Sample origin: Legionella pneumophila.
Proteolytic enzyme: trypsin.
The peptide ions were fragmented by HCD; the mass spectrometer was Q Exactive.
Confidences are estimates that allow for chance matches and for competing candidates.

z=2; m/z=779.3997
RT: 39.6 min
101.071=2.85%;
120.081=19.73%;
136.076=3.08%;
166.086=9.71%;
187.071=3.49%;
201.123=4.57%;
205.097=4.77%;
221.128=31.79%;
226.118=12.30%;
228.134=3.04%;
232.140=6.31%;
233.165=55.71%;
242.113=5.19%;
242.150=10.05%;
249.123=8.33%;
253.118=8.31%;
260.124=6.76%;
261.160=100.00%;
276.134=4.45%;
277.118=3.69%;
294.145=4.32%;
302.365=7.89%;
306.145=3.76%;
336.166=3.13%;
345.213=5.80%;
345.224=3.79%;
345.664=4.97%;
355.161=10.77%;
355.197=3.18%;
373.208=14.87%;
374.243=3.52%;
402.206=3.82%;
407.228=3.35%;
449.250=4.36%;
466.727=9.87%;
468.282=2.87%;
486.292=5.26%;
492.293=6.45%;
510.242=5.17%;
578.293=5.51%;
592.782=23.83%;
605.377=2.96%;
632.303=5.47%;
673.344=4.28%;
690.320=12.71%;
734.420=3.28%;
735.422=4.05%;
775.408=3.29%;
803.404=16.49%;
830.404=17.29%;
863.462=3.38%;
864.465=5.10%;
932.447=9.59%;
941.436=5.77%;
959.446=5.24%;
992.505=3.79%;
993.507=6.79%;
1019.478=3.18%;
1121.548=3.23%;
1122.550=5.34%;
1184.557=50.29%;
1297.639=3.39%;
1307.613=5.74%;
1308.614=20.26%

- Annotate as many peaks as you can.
  y1 166.086
y2 253.118
y5 632.303
y7 830.404
y8 959.446
y10 1184.557
y10++ 592.782
y11 1297.639
b2 261.160
b3 374.243
y8-H2O 941.436
a2 233.165
int. PQ 226.118
int. PTH 336.166
int. PQE 355.161
int. PTHI 449.250
int. PTHIE 578.293
int. PQEPTH 690.320
imm(Q) 101.071
imm(F) 120.081

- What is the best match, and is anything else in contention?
  LFIPQEPTHIESF
P(correct): 0.99

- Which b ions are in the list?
  b2 and b3.

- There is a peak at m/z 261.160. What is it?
  Peak at m/z 261.160, assigned b2: the first 2 residues (LF), charge 1+.

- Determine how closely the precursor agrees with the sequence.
  The theoretical m/z is 779.4010, which gives an error of -1.7 ppm.

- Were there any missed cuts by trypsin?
  Zero.